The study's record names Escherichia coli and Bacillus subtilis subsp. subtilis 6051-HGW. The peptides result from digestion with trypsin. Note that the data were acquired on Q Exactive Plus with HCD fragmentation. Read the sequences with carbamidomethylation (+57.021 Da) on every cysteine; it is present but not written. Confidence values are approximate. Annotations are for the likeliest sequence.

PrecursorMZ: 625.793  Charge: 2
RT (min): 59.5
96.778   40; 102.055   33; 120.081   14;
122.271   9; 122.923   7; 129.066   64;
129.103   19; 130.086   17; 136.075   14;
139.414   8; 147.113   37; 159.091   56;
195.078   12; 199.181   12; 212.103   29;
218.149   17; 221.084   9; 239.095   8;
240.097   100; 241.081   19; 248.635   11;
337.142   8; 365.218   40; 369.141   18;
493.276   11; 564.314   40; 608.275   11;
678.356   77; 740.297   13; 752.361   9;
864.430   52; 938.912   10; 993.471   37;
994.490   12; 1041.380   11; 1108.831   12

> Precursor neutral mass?
Take the m/z, subtract 1.00728, multiply what remains by 2, and you get 1249.571 Da.

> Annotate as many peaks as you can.
y1 +K	147.11
y2 +A	218.15
y3 +F	365.22
y4 +Q	493.28
y5 +A	564.31
y6 +N	678.36
y7 +W	864.43
y8 +E	993.47
y1-H2O	129.10
y1-NH3	130.09
b2-H2O	240.10
b2-NH3	241.08
b3-H2O	369.14
b6-H2O	740.30
a1	102.06
immonium F	120.08
immonium W	159.09

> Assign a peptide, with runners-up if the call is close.
EQEWNAQFAK (confidence 99%)

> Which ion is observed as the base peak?
That peak, m/z 240.097, is b2-H2O: the first 2 residues (EQ), charge 1+ after loss of water.

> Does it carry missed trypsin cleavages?
None.

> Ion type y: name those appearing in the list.
y1, y2, y3, y4, y5, y6, y7 and y8.